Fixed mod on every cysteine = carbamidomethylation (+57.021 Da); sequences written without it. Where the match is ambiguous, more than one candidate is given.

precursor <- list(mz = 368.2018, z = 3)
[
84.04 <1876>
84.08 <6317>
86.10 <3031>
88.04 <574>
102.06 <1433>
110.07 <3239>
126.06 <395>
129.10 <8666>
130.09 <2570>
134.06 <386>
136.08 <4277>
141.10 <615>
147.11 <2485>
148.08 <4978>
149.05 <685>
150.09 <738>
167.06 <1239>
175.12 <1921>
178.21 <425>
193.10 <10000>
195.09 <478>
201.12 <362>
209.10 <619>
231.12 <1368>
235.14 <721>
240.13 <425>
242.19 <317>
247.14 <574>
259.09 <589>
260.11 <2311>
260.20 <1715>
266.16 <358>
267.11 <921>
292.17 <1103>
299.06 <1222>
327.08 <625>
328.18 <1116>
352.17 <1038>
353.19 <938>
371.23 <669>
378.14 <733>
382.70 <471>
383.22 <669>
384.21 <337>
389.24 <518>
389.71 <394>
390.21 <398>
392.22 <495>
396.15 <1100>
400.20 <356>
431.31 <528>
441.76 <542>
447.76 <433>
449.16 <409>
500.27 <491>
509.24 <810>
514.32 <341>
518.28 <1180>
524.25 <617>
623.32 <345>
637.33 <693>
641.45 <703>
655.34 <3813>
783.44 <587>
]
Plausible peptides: unidentified
Neutral mass: 1101.584 Da

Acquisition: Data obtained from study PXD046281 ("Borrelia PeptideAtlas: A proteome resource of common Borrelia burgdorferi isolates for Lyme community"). Species: Borreliella burgdorferi. The sample: run type: fraction series; strain: B31-5A4; extract: total proteome, high pH reversed-phase fractionation; fraction: fraction 9.